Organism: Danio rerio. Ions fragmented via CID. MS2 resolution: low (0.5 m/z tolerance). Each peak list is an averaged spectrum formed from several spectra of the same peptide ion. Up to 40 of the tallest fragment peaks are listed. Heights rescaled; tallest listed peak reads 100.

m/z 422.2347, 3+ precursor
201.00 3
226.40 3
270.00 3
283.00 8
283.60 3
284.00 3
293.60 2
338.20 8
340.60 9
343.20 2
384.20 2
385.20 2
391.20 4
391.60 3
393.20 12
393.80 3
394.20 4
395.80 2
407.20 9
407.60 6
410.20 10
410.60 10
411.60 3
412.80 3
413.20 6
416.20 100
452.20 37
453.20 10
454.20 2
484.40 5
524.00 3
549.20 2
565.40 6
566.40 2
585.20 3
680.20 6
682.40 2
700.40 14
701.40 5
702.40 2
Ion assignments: y(2) = 338.20, y(3) = 452.20, y(4) = 565.40, y(5) = 680.20, y(5)^2 = 340.60, y(6)^2 = 391.20, b(2) = 201.00, b(4) = 413.20, b(5) = 484.40, b(7) = 700.40, b(8)^2 = 407.20, p-18^3 = 416.20, y(3)+i = 453.20, y(4)+i = 566.40, b(7)+i = 701.40
Putative IDs:
* LSVIATDINYR (prob. 99%)
Mods: none; Chemical formula: C56H93N15O18; Intensity explained: 69%; Backbone bonds with an ion: 7 of 10; Residues whose order the peaks leave open: L1-S2, V3-I4, Y10-R11